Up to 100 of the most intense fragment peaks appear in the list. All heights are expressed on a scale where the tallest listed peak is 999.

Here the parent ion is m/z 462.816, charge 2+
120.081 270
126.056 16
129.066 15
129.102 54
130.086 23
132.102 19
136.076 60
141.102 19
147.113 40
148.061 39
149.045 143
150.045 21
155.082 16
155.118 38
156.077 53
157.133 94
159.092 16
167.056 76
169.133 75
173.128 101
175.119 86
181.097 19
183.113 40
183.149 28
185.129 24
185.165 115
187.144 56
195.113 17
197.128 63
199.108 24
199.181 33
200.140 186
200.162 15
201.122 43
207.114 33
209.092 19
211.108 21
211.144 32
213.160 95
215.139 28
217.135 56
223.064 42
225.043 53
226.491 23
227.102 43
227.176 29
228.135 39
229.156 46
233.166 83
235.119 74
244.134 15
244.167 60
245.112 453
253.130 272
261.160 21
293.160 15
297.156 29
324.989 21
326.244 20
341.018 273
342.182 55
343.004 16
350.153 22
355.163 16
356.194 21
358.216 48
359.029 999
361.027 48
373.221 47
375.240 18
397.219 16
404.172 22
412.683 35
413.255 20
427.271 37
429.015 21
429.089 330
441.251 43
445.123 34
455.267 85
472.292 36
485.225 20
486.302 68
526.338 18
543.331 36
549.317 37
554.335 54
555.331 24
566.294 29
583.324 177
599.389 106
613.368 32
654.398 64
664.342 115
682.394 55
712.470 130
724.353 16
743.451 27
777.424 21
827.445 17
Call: VLILLPTR (90%)
Formula: C44H81N11O10; Calculated mass: 923.6168 Da; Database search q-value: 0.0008
Peak annotations:
| m/z | ion |
|---|---|
| 175.119 | y1+ |
| 185.165 | a2+ |
| 213.160 | b2+ |
| 326.244 | b3+ |
| 356.194 | y3-NH3+ |
| 373.221 | y3+ |
| 486.302 | y4+ |
| 599.389 | y5+ |
| 712.470 | y6+ |

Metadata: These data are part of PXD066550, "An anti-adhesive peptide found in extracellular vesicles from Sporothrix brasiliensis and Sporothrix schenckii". Species: Sporothrix sp. Enzyme: trypsin. Mass spectrometer: Orbitrap Exploris 480. Fragmentation method: HCD.